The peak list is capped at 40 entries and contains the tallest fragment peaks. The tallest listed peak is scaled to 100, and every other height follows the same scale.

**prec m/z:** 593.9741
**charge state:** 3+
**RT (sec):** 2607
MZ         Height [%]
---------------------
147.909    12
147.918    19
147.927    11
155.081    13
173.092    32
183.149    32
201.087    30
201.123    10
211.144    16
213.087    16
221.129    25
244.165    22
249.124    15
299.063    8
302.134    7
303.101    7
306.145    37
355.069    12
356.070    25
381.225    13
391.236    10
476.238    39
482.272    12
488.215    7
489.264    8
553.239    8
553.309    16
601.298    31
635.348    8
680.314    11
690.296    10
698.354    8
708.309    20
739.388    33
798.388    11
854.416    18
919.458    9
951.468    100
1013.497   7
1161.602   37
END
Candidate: AETFGIPIPDWATHPK
P(correct): 99%
Chemical formula: C84H122N20O23; Calculated mass: 1778.8992 Da; Backbone bonds with an ion: 10 of 15; Precursor neutral mass: 1778.900 Da; Residues the ladder does not order: A1-E2, F4-I6, P7-I8, P15-K16
Fragment assignments:
a2	173.092
internal IP-CO	183.149
b2	201.087
internal IP	211.144
internal PD	213.087
internal TF-CO	221.129
y2	244.165
internal TF	249.124
b3	302.134
internal TFG	306.145
y3	381.225
y8++	476.238
y4	482.272
b5-H2O	488.215
y5	553.309
b6-H2O	601.298
b7-H2O	698.354
internal PDWATH	708.309
y6	739.388
y7	854.416
y8	951.468
y10	1161.602

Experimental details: Proteins were subjected to digestion with trypsin. Run on Orbitrap Fusion, fragmented with HCD.